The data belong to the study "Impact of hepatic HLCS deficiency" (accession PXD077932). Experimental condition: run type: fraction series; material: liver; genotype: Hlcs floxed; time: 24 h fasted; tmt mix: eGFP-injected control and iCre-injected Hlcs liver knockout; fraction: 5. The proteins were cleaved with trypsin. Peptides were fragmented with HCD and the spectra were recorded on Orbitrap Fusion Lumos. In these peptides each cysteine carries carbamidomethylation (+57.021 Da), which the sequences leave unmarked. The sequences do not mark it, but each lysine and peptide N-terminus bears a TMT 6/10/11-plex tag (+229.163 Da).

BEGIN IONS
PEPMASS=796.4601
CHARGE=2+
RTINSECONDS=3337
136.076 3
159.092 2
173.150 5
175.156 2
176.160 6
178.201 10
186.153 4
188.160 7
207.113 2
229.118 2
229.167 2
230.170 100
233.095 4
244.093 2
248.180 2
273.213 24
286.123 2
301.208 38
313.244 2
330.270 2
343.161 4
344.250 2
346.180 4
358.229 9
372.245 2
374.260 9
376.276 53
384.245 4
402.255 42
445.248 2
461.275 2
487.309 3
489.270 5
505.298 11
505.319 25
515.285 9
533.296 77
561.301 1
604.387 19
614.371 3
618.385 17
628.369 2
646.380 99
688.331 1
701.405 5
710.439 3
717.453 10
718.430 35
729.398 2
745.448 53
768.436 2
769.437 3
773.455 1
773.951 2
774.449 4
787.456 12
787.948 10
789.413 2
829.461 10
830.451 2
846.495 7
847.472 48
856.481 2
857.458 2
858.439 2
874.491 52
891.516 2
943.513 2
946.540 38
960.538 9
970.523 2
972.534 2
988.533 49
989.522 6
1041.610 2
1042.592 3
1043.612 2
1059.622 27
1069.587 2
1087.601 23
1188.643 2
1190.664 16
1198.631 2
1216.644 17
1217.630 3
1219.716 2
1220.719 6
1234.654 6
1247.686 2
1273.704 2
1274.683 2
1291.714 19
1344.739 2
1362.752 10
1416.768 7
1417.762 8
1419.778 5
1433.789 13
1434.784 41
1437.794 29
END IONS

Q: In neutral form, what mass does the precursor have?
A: The value is 1590.906 Da, the product of (m/z − 1.00728) and 2.

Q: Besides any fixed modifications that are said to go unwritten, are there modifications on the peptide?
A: No, there is none to report.

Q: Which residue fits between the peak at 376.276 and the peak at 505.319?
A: Spacing 129.043 -> glutamate (E), residue mass 129.043.

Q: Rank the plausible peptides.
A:
1. ATMLVENVEK (confidence 99%)

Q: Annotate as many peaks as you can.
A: 229.118: int. VE, 230.170: tag ion, 233.095: int. TM, 244.093: int. EN, 273.213: a1, 301.208: b1, 343.161: int. VEN, 346.180: int. TML, 374.260: a2, 376.276: y1, 384.245: b2-18, 402.255: b2, 445.248: int. TMLV, 487.309: y2-18, 505.298: a3, 505.319: y2, 515.285: b3-18, 533.296: b3, 604.387: y3, 618.385: a4, 628.369: b4-18, 646.380: b4, 701.405: y4-17, 717.453: a5, 718.430: y4, 745.448: b5, 787.456: parent-18^2+, 787.948: parent-17^2+, 829.461: y5-18, 830.451: y5-17, 846.495: a6, 847.472: y5, 856.481: b6-18, 874.491: b6, 946.540: y6, 960.538: a7, 970.523: b7-18, 988.533: b7, 1041.610: y7-18, 1042.592: y7-17, 1059.622: y7, 1069.587: b8-18, 1087.601: b8, 1188.643: a9, 1190.664: y8, 1198.631: b9-18, 1216.644: b9, 1273.704: y9-18, 1274.683: y9-17, 1291.714: y9

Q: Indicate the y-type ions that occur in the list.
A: y1, y2, y3, y4, y5, y6, y7, y8 and y9.